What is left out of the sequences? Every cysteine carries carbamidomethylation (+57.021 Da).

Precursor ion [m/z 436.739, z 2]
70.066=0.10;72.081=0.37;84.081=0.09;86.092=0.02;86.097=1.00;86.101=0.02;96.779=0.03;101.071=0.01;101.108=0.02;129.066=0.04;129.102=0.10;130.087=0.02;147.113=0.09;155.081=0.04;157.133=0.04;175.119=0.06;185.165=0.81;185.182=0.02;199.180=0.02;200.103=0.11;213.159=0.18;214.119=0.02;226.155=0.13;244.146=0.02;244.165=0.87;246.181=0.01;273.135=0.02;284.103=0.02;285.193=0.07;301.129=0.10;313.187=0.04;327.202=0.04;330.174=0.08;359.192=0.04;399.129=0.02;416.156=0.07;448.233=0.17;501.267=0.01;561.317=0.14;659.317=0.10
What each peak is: 86.097: Imm-L/I, 244.165: y2, 185.165: a2, 72.081: Imm-V, 213.159: b2, 226.155: y2-H2O, 70.066: Imm-P, 129.102: y1-H2O, 147.113: y1, 84.081: Imm-K-NH3, 359.192: y3, 101.108: Imm-K, 130.087: y1-NH3
Candidates, best first:
1. VLTAEDPK (favoured)
2. LVNWDPK picked at isotope +1 (outside chance)
More than one sequence is compatible with the scan.
Measured neutral mass: 871.463 Da
Apparently also in the isolation window: AGALIMAAR, charge 2, m/z 437.25; its peaks: 129.066: b2, 175.119: y1, 200.103: b3, 313.187: b4, 448.233: y4, 561.317: y5

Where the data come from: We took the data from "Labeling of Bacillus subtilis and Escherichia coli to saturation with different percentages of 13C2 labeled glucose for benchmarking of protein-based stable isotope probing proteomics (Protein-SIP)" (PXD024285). The study covers Escherichia coli and Bacillus subtilis subsp. subtilis 6051-HGW. Sample conditions: strain: K12; material: cells; medium: M9 minimal medium with glucose; treatment: glucose-2-13C labeling; dose: 0% 13C2 glucose (natural abundance). The peptides come from proteins digested with trypsin. Acquisition: HCD on Q Exactive Plus.